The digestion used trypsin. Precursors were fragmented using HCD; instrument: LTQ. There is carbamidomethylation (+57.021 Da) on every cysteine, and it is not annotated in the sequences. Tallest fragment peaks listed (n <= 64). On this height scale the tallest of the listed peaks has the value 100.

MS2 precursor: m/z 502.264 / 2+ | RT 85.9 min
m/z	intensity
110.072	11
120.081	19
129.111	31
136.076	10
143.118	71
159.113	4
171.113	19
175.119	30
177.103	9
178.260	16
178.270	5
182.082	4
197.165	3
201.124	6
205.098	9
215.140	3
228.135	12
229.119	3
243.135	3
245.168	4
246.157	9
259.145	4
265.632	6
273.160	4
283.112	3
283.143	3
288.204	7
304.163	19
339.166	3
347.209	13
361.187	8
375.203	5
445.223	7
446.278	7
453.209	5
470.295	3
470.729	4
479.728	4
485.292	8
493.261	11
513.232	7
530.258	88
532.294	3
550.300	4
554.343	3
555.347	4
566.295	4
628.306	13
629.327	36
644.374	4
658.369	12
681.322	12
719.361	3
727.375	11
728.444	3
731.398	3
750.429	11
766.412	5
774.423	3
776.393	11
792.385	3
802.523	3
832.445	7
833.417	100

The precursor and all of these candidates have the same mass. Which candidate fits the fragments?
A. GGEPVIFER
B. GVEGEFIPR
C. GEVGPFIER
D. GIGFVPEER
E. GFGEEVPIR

D
b and y ions with a match: 2 for A, 1 for B, 2 for C, 10 for D and 3 for E.

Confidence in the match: confident, 99%
Annotation: 833.417 is y7, 530.258 is y4, 143.118 is a2, 629.327 is y5, 175.119 is y1, 120.081 is imm(F), 171.113 is b2, 304.163 is y2, 347.209 is a4, 228.135 is b3, 776.393 is y6, 493.261 is prec-H2O++, 205.098 is internal GF, 177.103 is internal GF-CO, 513.232 is y4-NH3, 265.632 is y4++, 375.203 is b4